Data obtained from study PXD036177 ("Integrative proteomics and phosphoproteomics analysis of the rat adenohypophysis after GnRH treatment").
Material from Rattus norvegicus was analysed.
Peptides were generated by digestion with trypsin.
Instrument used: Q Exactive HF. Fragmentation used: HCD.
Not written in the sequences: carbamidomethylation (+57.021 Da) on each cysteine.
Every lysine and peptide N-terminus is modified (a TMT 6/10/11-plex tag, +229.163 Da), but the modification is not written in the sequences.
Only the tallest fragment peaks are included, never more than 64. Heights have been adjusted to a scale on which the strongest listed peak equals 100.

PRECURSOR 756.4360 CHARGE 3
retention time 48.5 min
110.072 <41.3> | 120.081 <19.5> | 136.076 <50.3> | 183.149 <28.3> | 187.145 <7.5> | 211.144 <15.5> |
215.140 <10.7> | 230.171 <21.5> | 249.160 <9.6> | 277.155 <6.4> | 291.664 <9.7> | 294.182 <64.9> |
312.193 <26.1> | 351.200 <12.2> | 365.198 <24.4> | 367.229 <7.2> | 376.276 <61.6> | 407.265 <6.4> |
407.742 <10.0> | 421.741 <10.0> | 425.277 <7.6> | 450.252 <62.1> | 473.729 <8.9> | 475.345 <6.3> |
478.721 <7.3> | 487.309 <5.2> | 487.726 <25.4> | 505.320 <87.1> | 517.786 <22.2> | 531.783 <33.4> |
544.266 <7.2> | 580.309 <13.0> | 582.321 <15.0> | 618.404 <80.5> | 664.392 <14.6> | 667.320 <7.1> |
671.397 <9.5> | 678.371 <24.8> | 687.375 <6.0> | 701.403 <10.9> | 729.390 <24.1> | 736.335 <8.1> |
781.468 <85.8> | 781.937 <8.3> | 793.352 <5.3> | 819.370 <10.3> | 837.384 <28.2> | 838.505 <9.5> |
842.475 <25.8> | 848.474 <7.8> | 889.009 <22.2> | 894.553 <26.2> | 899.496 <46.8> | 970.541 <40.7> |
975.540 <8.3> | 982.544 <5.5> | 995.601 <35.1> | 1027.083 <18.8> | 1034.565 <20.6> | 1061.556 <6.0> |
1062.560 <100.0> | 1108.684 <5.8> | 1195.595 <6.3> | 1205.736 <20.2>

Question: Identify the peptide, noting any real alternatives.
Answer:
#1 HSQFIGYPITLYLEK - 99%

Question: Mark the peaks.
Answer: 110.072 -> H immonium, 120.081 -> F immonium, 136.076 -> Y immonium, 183.149 -> internal-PI-CO, 187.145 -> internal-IT-CO, 211.144 -> internal-PI, 215.140 -> internal-IT, 230.171 -> whole tag, 249.160 -> internal-LY-CO, 277.155 -> internal-LY, 291.664 -> b(3)++, 294.182 -> internal-PIT-H2O, 312.193 -> internal-PIT, 365.198 -> b(4)++, 367.229 -> b(1), 376.276 -> y(1), 421.741 -> b(5)++, 425.277 -> internal-PITL, 450.252 -> b(6)++, 487.309 -> y(2)-H2O, 505.320 -> y(2), 531.783 -> b(7)++, 580.309 -> b(8)++, 582.321 -> b(3), 618.404 -> y(3), 678.371 -> b(10)-H2O++, 687.375 -> b(10)++, 729.390 -> b(4), 781.468 -> y(4), 842.475 -> b(5), 894.553 -> y(5), 899.496 -> b(6), 995.601 -> y(6), 1034.565 -> a(7), 1062.560 -> b(7), 1108.684 -> y(7), 1205.736 -> y(8)

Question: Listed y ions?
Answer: y1, y2, y3, y4, y5, y6, y7 and y8.

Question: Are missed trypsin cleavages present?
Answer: None.

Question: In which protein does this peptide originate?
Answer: Heat shock protein HSP 90-beta (Hsp90ab1, P34058), residues 205 to 219 (other genes whose proteins hold it: 2).

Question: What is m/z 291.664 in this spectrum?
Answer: m/z 291.664 corresponds to b(3)++, i.e. the first 3 residues (HSQ), charge 2+.